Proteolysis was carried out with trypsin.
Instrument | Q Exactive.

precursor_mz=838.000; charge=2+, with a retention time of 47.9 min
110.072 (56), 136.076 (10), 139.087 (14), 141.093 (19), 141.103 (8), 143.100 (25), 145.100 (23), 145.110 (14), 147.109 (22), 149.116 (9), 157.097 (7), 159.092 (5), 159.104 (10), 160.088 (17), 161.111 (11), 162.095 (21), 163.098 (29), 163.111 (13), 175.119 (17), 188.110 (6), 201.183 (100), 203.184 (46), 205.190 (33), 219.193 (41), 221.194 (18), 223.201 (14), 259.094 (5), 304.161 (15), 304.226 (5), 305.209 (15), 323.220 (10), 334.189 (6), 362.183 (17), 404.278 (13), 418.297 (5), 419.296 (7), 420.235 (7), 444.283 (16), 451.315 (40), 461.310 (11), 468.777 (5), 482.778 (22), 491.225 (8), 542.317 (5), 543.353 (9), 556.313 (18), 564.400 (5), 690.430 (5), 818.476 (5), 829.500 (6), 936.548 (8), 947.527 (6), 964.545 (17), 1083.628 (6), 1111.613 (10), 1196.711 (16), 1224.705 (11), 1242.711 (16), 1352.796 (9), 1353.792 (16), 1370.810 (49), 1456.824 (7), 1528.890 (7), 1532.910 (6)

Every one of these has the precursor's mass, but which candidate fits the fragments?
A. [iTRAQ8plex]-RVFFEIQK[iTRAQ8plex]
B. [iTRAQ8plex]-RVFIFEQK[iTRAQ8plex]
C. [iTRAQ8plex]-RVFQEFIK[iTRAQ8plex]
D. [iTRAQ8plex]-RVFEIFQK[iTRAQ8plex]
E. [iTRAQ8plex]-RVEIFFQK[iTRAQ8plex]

(C)
Matches (b and y ions) = 3 for A, 3 for B, 8 for C, 3 for D and 3 for E.

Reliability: 0.90
Assignments: whole tag 305.209 | y1 451.315 | b1 461.310 | b5^2+ 482.778 | b2-NH3 543.353 | b6^2+ 556.313 | y2 564.400 | b3-NH3 690.430 | b4-NH3 818.476 | precursor-NH3^2+ 829.500 | a5 936.548 | b5-NH3 947.527 | b5 964.545 | b6 1111.613 | a7 1196.711 | b7 1224.705